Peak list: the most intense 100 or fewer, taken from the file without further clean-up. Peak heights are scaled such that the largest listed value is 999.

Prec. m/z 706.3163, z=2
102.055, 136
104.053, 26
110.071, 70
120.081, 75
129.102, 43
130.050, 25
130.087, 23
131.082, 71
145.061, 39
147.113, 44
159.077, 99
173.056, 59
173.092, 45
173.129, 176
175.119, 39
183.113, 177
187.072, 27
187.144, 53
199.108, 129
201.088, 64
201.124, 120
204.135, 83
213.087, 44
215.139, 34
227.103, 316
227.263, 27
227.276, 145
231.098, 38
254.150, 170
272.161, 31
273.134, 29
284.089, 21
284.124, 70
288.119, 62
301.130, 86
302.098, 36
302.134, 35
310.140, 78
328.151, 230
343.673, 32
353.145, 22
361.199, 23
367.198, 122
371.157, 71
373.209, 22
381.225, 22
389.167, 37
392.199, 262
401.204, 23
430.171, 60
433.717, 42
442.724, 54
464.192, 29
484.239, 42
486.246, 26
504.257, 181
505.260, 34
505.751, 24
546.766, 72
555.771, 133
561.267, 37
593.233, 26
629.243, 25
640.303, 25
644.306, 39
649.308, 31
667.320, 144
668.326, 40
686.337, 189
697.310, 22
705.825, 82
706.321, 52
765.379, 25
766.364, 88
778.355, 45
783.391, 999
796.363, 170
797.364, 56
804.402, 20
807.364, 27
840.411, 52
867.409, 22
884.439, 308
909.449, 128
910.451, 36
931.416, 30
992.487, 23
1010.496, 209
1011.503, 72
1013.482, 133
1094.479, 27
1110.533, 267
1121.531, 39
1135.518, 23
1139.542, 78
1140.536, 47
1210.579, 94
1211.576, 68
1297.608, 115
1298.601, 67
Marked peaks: [(175.119, "y1 +R"), (361.199, "y2 +W"), (686.337, "y5 +PNN"), (783.391, "y6 +P"), (392.199, "y6(2+)"), (884.439, "y7 +T"), (442.724, "y7(2+)"), (1013.482, "y8 +E"), (1110.533, "y9 +P"), (555.771, "y9(2+)"), (173.056, "b2 +DG"), (302.098, "b3 +E"), (629.243, "b6 +PET"), (766.364, "y6-17"), (867.409, "y7-17"), (433.717, "y7-18(2+)"), (546.766, "y9-18(2+)"), (284.089, "b3-18"), (145.061, "a2"), (697.310, "parent-18(2+)"), (706.321, "parent(2+)"), (284.124, "int GEP"), (310.140, "int PET-18"), (328.151, "int PET"), (102.055, "imm E")]
Sequences that fit:
1. DGEPETPPNNWR [firm]
Calculated monoisotopic mass: 1410.6164 Da | Intensity explained: 41% | Backbone bonds with an ion: 8 of 11 | Neutral mass: 1410.618 Da | Order taken from the database: D1-G2, P8-N10

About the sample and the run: The digest was prepared with trypsin. Fragmentation = HCD.